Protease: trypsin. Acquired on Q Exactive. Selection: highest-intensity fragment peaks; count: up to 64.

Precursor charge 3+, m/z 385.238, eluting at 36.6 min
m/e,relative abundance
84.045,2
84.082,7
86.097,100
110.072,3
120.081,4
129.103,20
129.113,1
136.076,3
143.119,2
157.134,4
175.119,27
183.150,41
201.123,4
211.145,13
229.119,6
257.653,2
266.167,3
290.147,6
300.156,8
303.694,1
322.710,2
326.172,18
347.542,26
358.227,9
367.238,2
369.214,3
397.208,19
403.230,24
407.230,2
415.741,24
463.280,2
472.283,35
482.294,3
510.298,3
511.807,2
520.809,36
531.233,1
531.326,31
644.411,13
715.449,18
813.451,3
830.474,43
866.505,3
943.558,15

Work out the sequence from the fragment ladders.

Converting the precursor at m/z 385.238 (3+) to neutral mass gives 1152.692 Da.

Here is the y series, read from the C-terminus and starting from water plus a proton (19.018):
y1 175.119: +156.101 = R
y2 290.147: +115.028 = D
y3 403.230: +113.083 = L/I
y4 531.326: +128.096 = K
y5 644.411: +113.085 = L/I
y6 715.449: +71.038 = A
y7 830.474: +115.025 = D
y8 943.558: +113.084 = L/I
Mass difference, last y ion to MH+: 210.14 = a gap that may be L/I + P (this step gives no order)

Reading the b ions from the N-terminus, with a proton (1.007) as the start:
b2 211.145: +210.138 = a gap that may be L/I + P (this step gives no order)
b ion 510.298: +299.153 = a gap that may be L/I + W (this step gives no order)

Partial sequence: (210.138 Da)LDALKLDR. L = Leu or Ile.

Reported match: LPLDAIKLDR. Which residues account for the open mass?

The gap of 210.138 is LP, calculated 210.137.
Its calculated mass is 1152.687 Da, and the precursor gives 1152.692.

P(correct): 0.99
Peaks accounted for: [(175.12, "y1+"), (290.15, "y2+"), (403.23, "y3+"), (531.33, "y4+"), (266.17, "y4++"), (644.41, "y5+"), (322.71, "y5++"), (715.45, "y6+"), (358.23, "y6++"), (830.47, "y7+"), (415.74, "y7++"), (943.56, "y8+"), (472.28, "y8++"), (520.81, "y9++"), (347.54, "y9+++"), (211.15, "b2+"), (510.30, "b5+"), (257.65, "y4-NH3++"), (813.45, "y7-NH3+"), (407.23, "y7-NH3++"), (463.28, "y8-H2O++"), (511.81, "y9-H2O++"), (367.24, "b7-H2O++"), (183.15, "a2+"), (201.12, "internal LD-CO"), (229.12, "internal LD"), (300.16, "internal LDA"), (326.17, "internal PLD"), (397.21, "internal PLDA"), (84.08, "imm K-NH3"), (86.10, "imm L/I"), (129.11, "imm R")]